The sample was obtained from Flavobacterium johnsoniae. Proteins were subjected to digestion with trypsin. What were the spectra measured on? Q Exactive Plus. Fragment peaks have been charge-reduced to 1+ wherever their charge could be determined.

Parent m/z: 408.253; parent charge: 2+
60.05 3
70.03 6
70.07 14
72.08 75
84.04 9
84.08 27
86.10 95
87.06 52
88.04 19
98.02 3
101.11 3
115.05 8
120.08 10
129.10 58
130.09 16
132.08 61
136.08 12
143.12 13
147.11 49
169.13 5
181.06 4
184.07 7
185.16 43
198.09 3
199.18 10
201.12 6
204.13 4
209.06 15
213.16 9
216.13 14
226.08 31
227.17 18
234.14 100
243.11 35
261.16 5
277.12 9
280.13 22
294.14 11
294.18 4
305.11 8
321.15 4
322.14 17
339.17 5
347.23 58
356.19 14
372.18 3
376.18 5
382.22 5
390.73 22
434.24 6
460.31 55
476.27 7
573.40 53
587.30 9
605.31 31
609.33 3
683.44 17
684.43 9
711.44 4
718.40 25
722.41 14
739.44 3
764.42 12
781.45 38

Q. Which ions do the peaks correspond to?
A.
147.11 y1
234.14 y2
347.23 y3
460.31 y4
573.40 y5
243.11 b2
356.19 b3
129.10 y1-H2O
130.09 y1-NH3
216.13 y2-H2O
683.44 y6-H2O
684.43 y6-NH3
226.08 b2-NH3
339.17 b3-NH3
87.06 a1
199.18 LL-CO internal
201.12 IS internal
227.17 LL internal
60.05 imm(S)
84.04 imm(Q-NH3)
84.08 imm(K-NH3)
86.10 imm(L/I)
101.11 imm(K)

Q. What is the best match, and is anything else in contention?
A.
1) NQLLISK 99%

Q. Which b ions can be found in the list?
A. b2 and b3.

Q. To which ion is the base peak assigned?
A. m/z 234.14 is y2: the last 2 residues (SK), charge 1+.

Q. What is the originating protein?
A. LysM domain-containing protein (SAMN05444388_105125, A0A1M5NU33), residues 457 to 463 (not unique: other genes encoding it, 1).

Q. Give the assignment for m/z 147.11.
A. Peak at m/z 147.11, assigned y1: the last residue (K), charge 1+.